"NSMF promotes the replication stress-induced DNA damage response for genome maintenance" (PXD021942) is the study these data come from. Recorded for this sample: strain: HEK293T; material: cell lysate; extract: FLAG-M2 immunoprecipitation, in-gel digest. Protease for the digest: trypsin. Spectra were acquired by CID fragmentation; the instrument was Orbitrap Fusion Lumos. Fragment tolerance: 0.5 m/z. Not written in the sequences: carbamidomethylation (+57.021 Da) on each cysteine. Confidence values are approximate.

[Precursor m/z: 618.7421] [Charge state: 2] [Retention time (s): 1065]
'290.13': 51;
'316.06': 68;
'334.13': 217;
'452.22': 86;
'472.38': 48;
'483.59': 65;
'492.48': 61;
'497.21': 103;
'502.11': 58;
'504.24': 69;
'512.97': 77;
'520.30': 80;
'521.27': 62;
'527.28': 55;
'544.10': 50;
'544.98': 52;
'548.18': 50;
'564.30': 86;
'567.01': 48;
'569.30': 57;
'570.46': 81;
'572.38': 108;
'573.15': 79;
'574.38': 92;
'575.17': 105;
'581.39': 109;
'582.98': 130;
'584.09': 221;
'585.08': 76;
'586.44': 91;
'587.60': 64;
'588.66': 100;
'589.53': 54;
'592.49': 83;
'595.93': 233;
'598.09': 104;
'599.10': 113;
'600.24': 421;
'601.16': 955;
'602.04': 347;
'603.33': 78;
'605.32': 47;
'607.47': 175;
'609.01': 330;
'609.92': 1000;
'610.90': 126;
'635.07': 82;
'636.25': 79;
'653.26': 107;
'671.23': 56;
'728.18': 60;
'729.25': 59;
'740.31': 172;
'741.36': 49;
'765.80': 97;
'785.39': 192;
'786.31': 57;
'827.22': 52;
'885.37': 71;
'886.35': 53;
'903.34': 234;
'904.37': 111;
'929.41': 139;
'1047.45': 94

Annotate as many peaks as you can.
334.13: y(5)
497.21: y(6)
584.09: y(7)
671.23: y(8)
785.39: y(10)
929.41: y(12)
452.22: b(5)
653.26: b(8)
740.31: b(9)
903.34: b(10)
1047.45: b(12)
316.06: y(5)-18
290.13: b(3)-18
548.18: b(7)-18
885.37: b(10)-18
609.92: p-18^2
585.08: y(7) 13C
741.36: b(9) 13C
786.31: y(10) 13C
904.37: b(10) 13C

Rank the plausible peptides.
1. GSYGSGGSSYGSGGG	secure